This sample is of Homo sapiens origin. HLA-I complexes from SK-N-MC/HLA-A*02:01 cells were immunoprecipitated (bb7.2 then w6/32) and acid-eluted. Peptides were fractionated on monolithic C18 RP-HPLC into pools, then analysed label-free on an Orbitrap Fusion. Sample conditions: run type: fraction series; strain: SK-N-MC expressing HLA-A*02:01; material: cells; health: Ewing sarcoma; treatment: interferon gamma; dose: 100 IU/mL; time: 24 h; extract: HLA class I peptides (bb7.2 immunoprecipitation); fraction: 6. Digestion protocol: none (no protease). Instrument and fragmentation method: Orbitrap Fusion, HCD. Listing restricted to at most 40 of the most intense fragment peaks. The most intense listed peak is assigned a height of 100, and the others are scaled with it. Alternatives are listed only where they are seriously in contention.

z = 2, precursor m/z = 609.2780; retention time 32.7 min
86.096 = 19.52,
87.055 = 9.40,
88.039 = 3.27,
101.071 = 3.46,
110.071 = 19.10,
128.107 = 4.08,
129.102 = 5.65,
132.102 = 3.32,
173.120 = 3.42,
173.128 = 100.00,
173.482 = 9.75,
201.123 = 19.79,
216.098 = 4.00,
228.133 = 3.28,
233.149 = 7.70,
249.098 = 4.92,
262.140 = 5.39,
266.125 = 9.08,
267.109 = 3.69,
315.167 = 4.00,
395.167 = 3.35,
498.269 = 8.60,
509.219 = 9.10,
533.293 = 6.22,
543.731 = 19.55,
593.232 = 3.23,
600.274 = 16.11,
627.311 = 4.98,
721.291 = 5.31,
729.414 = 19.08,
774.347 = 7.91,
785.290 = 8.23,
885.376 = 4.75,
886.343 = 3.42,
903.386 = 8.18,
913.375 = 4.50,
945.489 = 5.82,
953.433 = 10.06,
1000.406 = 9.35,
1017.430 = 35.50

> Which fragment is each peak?
132.10 = y1 | 233.15 = y2 | 498.27 = y4 | 627.31 = y5 | 774.35 = y6 | 903.39 = y7 | 1017.43 = y8 | 509.22 = y8++ | 201.12 = b2 | 315.17 = b3 | 543.73 = b9++ | 885.38 = y7-H2O | 953.43 = y8-CH4SO | 1000.41 = y8-NH3 | 173.13 = a2 | 600.27 = precursor-H2O++ | 228.13 = internal LN | 249.10 = internal EH-H2O | 266.13 = internal HQ | 267.11 = internal EH | 395.17 = internal EHQ | 86.10 = immonium L/I | 87.06 = immonium N | 101.07 = immonium Q | 110.07 = immonium H

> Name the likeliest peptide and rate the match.
SLNEM[Oxidation]EHQTL
Estimated confidence: confident
Lower-ranked matches: n/a